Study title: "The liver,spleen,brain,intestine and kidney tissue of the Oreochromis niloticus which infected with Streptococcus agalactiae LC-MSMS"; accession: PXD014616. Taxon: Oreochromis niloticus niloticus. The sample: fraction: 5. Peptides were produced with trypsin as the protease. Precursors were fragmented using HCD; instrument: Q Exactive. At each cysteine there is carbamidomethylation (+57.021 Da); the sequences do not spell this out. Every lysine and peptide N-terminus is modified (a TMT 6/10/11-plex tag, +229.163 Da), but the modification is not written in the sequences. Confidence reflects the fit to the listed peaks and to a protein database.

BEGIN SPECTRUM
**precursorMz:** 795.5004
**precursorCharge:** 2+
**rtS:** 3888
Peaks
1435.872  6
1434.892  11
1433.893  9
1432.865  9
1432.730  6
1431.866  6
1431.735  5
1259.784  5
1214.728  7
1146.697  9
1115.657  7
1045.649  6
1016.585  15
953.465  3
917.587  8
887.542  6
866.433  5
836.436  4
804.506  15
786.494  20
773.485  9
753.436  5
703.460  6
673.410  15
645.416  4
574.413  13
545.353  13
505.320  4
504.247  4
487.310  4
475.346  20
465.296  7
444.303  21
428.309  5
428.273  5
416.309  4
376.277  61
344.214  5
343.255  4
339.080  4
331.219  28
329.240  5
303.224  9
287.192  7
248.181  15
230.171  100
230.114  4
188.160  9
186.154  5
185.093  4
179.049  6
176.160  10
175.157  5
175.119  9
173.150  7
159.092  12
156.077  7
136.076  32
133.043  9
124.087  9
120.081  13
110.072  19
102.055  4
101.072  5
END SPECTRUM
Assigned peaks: 376.277 is y1 +K | 475.346 is y2 +V | 574.413 is y3 +V | 703.460 is y4 +E | 804.506 is y5 +T | 917.587 is y6 +L | 1045.649 is y7 +Q | 1146.697 is y8 +T | 1259.784 is y9 +I | 331.219 is b1 +T | 444.303 is b2 +I | 545.353 is b3 +T | 673.410 is b4 +Q | 786.494 is b5 +L | 887.542 is b6 +T | 1016.585 is b7 +E | 1115.657 is b8 +V | 1214.728 is b9 +V | 303.224 is a1 | 416.309 is a2 | 645.416 is a4 | 230.114 is int(TQ) | 101.072 is Imm-Q | 102.055 is Imm-E | 230.171 is whole tag
Possible peptides:
* TITQLTEVVK | 99%
Chemical formula: C66[13C]8H130N14[15N]2O21 | Calculated mass: 1588.9806 Da | Intensity explained: 57% | Cleavages seen: 9 of 9